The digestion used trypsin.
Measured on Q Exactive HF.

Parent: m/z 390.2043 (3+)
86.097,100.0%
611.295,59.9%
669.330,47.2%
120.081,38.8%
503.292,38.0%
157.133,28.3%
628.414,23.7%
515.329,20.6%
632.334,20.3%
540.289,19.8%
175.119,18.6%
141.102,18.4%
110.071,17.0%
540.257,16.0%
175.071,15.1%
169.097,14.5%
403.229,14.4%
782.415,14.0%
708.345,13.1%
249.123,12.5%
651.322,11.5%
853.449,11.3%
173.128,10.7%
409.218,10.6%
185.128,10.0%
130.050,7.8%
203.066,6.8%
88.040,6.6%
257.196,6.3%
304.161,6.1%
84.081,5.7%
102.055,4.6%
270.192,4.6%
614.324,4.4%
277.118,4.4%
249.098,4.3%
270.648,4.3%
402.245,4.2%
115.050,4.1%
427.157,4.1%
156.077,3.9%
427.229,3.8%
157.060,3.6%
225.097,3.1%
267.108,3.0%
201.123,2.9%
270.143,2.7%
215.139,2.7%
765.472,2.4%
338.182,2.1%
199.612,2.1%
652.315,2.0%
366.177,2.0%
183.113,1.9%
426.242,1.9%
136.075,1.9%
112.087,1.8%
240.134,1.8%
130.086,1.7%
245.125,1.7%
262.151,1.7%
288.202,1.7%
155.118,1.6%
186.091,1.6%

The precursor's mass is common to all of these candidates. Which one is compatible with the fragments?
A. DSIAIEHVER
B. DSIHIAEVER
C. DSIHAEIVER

Option A. The matched b and y ions number 10 for A, 6 for B and 6 for C.

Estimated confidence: firm
Ion assignments:
86.097  L/I immonium
88.040  a1
102.055  E immonium
110.071  H immonium
112.087  R-NH3 immonium
157.133  IA-CO internal
175.071  a2
175.119  y1
185.128  IA internal
203.066  b2
249.098  EH-H2O internal
267.108  EH internal
270.648  y4^2+
304.161  y2
366.177  EHV internal
403.229  y3
427.229  y7^2+
540.289  y4
651.322  y5-H2O
669.330  y5
782.415  y6
853.449  y7
Further peaks fit a co-eluting peptide: LSDSHIIINR [z=3] - b2 201.123, y3 402.245, y4 515.329, y5 628.414, y6 765.472